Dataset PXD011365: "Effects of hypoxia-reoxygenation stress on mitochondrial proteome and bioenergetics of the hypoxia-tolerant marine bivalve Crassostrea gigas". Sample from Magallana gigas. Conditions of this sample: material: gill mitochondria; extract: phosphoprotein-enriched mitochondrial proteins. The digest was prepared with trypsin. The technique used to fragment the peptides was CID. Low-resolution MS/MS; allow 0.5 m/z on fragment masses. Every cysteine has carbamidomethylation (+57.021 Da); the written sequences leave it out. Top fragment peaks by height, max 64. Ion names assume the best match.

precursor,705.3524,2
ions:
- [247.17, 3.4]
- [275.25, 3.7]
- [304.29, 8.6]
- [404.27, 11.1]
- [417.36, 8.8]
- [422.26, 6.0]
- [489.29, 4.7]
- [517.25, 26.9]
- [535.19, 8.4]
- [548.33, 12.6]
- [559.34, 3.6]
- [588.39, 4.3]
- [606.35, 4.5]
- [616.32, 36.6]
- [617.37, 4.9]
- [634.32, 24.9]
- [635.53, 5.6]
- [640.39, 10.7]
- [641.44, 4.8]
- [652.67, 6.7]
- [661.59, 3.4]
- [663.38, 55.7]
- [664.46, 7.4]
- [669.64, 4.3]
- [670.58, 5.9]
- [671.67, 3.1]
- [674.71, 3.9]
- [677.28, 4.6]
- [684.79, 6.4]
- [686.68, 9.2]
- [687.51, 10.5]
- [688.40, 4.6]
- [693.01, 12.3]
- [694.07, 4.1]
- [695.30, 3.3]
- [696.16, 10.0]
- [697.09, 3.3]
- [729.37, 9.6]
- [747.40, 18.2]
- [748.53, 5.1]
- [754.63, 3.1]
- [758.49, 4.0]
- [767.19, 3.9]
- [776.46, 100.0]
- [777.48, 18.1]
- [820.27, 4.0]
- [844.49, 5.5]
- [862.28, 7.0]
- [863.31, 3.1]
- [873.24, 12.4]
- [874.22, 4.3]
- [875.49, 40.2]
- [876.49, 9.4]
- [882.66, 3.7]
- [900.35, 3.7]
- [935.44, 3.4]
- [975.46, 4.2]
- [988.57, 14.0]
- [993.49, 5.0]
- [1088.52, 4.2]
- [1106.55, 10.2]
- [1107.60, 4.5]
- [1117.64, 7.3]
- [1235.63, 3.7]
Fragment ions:
ion	m/z
y2 +ER	304.29
y3 +L	417.36
y4 +M	548.33
y5 +D	663.38
y6 +L	776.46
y7 +V	875.49
y8 +L	988.57
y9 +E	1117.64
y9++	559.34
b3 +EYE	422.26
b4 +L	535.19
b5 +V	634.32
b6 +L	747.40
b8 +DM	993.49
b9 +L	1106.55
b10 +E	1235.63
y6-H2O	758.49
b2-H2O	275.25
b3-H2O	404.27
b4-H2O	517.25
b5-H2O	616.32
b6-H2O	729.37
b7-H2O	844.49
b8-H2O	975.46
b9-H2O	1088.52
a5	606.35
p-H2O++	696.16
b5-H2O isotope	617.37
y5 isotope	664.46
b6 isotope	748.53
y6 isotope	777.48
y7 isotope	876.49
b9 isotope	1107.60
Candidates, best first:
1. EYELVLDMLER - very strong, 99%
Bond coverage: 9 of 10; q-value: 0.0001; Stretches of unproven order: E1-Y2